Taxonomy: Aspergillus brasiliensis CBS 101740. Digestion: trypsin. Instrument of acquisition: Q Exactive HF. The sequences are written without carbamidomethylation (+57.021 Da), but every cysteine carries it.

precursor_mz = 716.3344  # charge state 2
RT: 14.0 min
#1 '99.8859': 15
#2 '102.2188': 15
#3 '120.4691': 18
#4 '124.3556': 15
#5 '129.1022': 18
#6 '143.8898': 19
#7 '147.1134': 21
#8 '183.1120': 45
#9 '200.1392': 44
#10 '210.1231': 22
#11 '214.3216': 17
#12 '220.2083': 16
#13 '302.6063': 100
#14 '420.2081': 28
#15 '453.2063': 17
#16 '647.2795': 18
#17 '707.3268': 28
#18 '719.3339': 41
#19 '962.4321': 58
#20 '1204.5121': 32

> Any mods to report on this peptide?
No.

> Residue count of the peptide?
13 residues.

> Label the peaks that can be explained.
[(129.1022, "y1-H2O"), (147.1134, "y1"), (200.1392, "a2"), (210.1231, "b2-H2O"), (420.2081, "y4"), (453.2063, "y8^2"), (707.3268, "precursor-H2O^2"), (719.3339, "y7"), (962.4321, "y9"), (1204.5121, "y11")]

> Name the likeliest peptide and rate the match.
QVNQGWGNQSGEK
Match confidence: confident
Not ruled out: none close